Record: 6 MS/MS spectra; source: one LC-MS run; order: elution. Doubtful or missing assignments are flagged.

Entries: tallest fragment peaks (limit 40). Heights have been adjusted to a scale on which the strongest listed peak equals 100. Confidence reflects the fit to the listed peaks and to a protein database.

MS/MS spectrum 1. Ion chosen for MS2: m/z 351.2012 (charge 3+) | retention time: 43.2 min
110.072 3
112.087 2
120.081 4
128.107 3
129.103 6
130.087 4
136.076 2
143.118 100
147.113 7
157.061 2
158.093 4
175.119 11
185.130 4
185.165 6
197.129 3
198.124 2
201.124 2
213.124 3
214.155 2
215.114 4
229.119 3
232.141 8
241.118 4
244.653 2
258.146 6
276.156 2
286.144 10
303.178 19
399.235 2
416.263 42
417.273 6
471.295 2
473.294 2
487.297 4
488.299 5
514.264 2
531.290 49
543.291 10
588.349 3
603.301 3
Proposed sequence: KFC[+57.0215]KAAGIR picked at isotope +1
Estimated probability: 55%
Marked peaks:
112.087  immonium R-NH3
120.081  immonium F
158.093  y1-NH3
175.119  y1
399.235  y4-NH3
416.263  y4
487.297  y5

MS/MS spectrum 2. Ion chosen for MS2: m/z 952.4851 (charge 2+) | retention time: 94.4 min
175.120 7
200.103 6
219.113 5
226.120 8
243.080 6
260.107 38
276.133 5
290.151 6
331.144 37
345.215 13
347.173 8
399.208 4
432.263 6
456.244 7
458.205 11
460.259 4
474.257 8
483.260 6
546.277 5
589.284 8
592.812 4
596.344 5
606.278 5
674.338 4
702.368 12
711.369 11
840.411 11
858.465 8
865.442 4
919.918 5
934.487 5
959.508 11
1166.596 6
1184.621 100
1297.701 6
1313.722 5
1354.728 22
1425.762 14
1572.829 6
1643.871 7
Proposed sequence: MQAFAGLPQTGVLDEPTK picked at isotope +1
Estimated probability: 99%
Marked peaks:
200.103  internal QA
219.113  internal AF
226.120  internal PQ
243.080  b2-NH3
260.107  b2
276.133  internal FAG
290.151  internal AFA
331.144  b3
345.215  y3
347.173  internal QAF
456.244  y4-H2O
474.257  y4
483.260  internal PQTGV
589.284  y5
592.812  y11++
596.344  internal PQTGVL
606.278  b6
702.368  y6
858.465  y8
959.508  y9
1184.621  y11
1297.701  y12
1354.728  y13
1425.762  y14
1572.829  y15
1643.871  y16

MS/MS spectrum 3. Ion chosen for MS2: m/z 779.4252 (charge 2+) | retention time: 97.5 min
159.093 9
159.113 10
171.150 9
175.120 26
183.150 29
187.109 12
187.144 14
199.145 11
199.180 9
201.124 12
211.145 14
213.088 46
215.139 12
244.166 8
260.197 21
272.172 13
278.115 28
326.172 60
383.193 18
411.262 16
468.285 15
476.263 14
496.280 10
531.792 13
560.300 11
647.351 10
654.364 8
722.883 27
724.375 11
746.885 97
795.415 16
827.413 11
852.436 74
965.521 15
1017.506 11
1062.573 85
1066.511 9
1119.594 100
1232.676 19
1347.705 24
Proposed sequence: LPDLGPIGANGLAN[-17.0265]PR
Estimated probability: 40%
Alternatives: LPDLGPIGAN[-17.0265]GLANPR, 35%
Marked peaks (top candidate):
175.120  y1
183.150  a2
211.145  b2
213.088  internal PD
272.172  y2
326.172  b3
383.193  internal PDLG
468.285  a5
496.280  b5
531.792  y11++
560.300  y12++
722.883  y15++
724.375  y7
795.415  y8
852.436  y9
965.521  y10
1062.573  y11
1119.594  y12
1232.676  y13
1347.705  y14

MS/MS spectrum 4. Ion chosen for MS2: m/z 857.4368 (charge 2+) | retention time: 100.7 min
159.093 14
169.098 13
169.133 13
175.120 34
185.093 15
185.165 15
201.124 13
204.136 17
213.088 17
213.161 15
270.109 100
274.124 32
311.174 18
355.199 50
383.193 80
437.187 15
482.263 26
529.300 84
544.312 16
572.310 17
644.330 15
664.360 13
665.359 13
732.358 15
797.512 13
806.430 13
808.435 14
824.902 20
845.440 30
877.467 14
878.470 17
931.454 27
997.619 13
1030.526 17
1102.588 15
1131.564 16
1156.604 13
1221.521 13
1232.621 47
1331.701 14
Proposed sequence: [+26.0157]-EGGLVTTVTWDPEVGK
Estimated probability: 90%
Marked peaks:
159.093  immonium W
185.093  a2
185.165  internal LV-CO
201.124  internal VT
204.136  y2
213.088  b2
213.161  internal LV
270.109  b3
355.199  a4
383.193  b4
482.263  b5
529.300  y5
644.330  y6
931.454  y8
1030.526  y9
1131.564  y10
1232.621  y11
1331.701  y12

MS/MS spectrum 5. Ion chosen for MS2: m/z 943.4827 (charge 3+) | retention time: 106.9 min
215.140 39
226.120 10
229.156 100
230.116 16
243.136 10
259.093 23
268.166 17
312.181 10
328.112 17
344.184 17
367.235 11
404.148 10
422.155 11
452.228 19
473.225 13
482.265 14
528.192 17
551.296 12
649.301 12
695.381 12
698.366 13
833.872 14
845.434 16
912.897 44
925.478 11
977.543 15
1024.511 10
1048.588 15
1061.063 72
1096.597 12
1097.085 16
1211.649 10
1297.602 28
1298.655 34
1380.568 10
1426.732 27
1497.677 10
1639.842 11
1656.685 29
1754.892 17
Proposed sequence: TIEEYAPGLVDNVQSYASTAWSGLKK picked at isotope +1
Estimated probability: 90%
Marked peaks:
215.140  b2
226.120  internal APG
268.166  internal PGL
344.184  b3
367.235  internal PGLV
404.148  internal EEY-H2O
422.155  internal EEY
473.225  b4
482.265  internal PGLVD
977.543  y9
1048.588  y10
1061.063  y20++
1211.649  y11
1298.655  y12
1426.732  y13
1639.842  y15
1754.892  y16

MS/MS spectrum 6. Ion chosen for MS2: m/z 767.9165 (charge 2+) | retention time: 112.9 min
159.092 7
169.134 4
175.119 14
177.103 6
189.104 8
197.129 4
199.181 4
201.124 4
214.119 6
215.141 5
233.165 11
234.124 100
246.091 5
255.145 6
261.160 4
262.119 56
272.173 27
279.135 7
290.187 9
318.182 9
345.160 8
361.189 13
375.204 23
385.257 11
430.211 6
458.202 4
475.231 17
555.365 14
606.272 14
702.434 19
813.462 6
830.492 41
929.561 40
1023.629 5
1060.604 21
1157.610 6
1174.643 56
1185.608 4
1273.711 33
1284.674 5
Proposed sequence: [+57.0215]-GFVNMVQFGLLPR
Estimated probability: 70%
Marked peaks:
175.119  y1
214.119  internal VN
234.124  a2
246.091  internal NM
255.145  y2-NH3
262.119  b2
272.173  y2
318.182  internal FGL
345.160  internal VNM
361.189  b3
375.204  internal VQF
385.257  y3
458.202  b4-NH3
475.231  b4
555.365  y5
606.272  b5
702.434  y6
813.462  y7-NH3
830.492  y7
929.561  y8
1060.604  y9
1157.610  y10-NH3
1174.643  y10
1273.711  y11

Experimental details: Organism of origin: Bombyx mori. Sample details: material: whole animal; time: pupa, day 3 post-pupation; stage: pupa. Proteins were proteolysed with trypsin. MS/MS on Orbitrap Exploris 480, fragmentation by HCD.